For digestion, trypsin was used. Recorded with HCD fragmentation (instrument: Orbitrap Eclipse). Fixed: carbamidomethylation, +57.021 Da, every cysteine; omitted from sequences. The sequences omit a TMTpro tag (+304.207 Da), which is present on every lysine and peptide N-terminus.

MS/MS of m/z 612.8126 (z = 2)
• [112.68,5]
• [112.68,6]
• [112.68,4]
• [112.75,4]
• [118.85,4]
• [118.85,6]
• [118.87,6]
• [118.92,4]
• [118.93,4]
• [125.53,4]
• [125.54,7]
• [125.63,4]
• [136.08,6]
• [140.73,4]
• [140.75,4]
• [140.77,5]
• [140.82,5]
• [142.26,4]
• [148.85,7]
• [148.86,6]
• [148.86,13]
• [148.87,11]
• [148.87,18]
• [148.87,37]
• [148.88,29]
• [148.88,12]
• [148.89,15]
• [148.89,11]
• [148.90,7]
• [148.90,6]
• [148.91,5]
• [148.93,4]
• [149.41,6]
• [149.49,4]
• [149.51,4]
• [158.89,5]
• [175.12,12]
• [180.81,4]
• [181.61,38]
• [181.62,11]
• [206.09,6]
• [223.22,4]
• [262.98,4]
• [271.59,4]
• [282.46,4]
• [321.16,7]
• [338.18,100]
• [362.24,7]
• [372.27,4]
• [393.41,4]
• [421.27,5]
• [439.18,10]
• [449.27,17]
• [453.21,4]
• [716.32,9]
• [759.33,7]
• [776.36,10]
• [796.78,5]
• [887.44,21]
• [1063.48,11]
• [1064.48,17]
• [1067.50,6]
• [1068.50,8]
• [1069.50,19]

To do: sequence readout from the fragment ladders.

The precursor at m/z 612.8126 with charge 2+ has a neutral mass of 1223.611 Da.

Stepping through the y ions from the C-terminus, beginning from water plus a proton (19.018):
y1 175.12: +156.10 = R
y2 338.18: +163.06 = Y
y3 453.21: +115.03 = D
y? 776.36: +323.15 = possibly H + W
Spacing between the final y ion and MH+: 448.26 = possibly G + S, after taking off the terminal +304.21

The b ions, taken from the N-terminus, build up from a proton (1.007):
b1 362.24: +361.23 = G with the terminal +304.21
b2 449.27: +87.03 = S
b? 887.44: +438.17 = an open gap
Interval from the last b ion to the full peptide (MH+ less H2O): 319.17 = possibly R + Y

Putting the steps together: GS[323.15 Da]DYR. This is not a full sequence.

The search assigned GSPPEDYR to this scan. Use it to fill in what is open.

- PPE: calculated 323.148, observed 323.15
Whole peptide: calculated 1223.611 Da, measured 1223.611.

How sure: probable, 95%
Interpreted peaks: 136.08: immonium Y | 175.12: y1 | 321.16: y2-NH3 | 338.18: y2 | 362.24: b1 | 421.27: a2 | 439.18: internal PPED | 449.27: b2 | 453.21: y3 | 759.33: y6-NH3 | 776.36: y6 | 887.44: b6